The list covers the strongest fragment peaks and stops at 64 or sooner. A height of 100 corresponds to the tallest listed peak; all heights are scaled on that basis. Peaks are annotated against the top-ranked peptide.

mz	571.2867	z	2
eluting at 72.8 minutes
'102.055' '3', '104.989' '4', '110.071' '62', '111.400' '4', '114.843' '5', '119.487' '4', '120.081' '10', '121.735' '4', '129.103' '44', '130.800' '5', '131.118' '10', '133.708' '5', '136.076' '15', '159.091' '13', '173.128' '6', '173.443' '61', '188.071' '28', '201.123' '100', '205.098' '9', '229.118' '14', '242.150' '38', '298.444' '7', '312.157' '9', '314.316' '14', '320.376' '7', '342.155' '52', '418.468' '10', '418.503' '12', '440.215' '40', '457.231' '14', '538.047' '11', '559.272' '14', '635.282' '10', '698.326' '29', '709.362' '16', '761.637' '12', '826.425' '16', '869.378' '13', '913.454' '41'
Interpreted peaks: y1 +W = 205.098, y2 +H = 342.155, y5 +DIQ = 698.326, y6 +K = 826.425, y7 +S = 913.454, y7++ = 457.231, b2 +DL = 229.118, b5 +SKD = 559.272, a2 = 201.123, int IQ = 242.150, imm H = 110.071, imm W = 159.091
Leading candidate: DLSKDIQHW
Estimated confidence: 99%
Other candidates: none
Formula: C51H76N14O16; Monoisotopic mass: 1140.5564 Da; Explained intensity: 52%; Bonds covered: 6 of 8; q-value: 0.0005; Source protein: Ribonucleoside-diphosphate reductase subunit M2 (RRM2, P31350); Taxon: Homo sapiens; Order not shown by the fragments: D1-L2, I6-Q7

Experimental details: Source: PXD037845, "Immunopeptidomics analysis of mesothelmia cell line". Sample source (organism): Homo sapiens. No enzymatic digestion preceded the measurement of these peptides. Instrument = Orbitrap Fusion.